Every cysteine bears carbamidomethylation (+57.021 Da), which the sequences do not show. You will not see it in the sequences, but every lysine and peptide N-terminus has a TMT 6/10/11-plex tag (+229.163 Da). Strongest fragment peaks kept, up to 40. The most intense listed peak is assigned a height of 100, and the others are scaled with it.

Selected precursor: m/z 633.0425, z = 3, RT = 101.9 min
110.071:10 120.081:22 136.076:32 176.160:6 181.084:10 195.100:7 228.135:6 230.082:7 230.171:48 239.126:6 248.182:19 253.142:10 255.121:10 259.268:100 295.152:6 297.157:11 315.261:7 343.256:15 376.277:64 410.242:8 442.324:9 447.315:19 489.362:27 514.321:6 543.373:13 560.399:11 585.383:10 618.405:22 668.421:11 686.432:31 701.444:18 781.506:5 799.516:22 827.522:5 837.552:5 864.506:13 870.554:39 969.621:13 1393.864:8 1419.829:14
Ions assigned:
376.277: y_1
489.362: y_2
618.405: y_3
343.256: b_1
585.383: b_3
686.432: b_4
799.516: b_5
870.554: b_6
969.621: b_7
701.444: y_4-CH4SO
864.506: y_5-CH4SO
668.421: b_4-H2O
781.506: b_5-H2O
315.261: a_1
136.076: imm(Y)
230.171: cleaved tag
Match: LLETIAVYM(+15.99)ELK 99%
Elemental formula: C82[13C]8H151N15[15N]2O24S | Error: +0.5 ppm | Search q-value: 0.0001 | From protein: DNA polymerase/3'-5' exonuclease PolX (polX, P94544) | Protein positions: 9-20 | Observed mass: 1896.106 Da | Order not fixed by the main ion series: L2-E3, Y8-M9

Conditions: Sampled organism(s): Bacillus subtilis PY79. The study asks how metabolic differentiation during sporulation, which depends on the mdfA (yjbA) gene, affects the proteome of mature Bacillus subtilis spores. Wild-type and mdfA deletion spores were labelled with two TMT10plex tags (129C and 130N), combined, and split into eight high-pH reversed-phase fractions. Conditions of this sample: strain: PY79; material: mature spores; extract: high pH reversed-phase peptide fraction; fraction: 6. Proteolysis: trypsin. Spectrometer: Orbitrap Fusion.